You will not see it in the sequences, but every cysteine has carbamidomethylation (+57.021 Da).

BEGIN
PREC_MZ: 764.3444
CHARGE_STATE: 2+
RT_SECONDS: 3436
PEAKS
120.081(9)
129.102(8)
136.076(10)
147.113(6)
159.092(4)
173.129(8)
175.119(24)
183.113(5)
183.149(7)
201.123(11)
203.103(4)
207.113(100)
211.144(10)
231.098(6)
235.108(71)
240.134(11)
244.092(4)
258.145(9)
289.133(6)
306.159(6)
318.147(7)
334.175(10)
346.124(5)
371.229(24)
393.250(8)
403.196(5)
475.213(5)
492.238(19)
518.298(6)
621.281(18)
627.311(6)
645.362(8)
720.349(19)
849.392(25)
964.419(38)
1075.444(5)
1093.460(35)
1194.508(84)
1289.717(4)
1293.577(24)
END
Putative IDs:
  SFVTEDEVEWMR: 99%
PTMs: none | Intensity explained: 80% | Bonds covered: 10 of 11 | Measured neutral mass: 1526.674 Da
Explained peaks: 120.081 (imm(F)) | 159.092 (imm(W)) | 173.129 (int. VT-28) | 175.119 (y1) | 183.113 (int. VT-18) | 201.123 (int. VT) | 203.103 (int. TE-28) | 207.113 (a2) | 231.098 (int. TE) | 235.108 (b2) | 289.133 (y2-17) | 306.159 (y2) | 334.175 (b3) | 346.124 (int. TED) | 475.213 (y3-17) | 492.238 (y3) | 621.281 (y4) | 720.349 (y5) | 849.392 (y6) | 964.419 (y7) | 1075.444 (y8-18) | 1093.460 (y8) | 1194.508 (y9) | 1293.577 (y10)

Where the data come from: The sample analysed here came from Homo sapiens. Sample details: clinical group: histologically normal; time: adult; material: monocytes; extract: basic reversed-phase peptide fractionation; method: basic reversed-phase fractionation, LTQ Orbitrap Elite; fraction: 18. The data were collected using HCD fragmentation.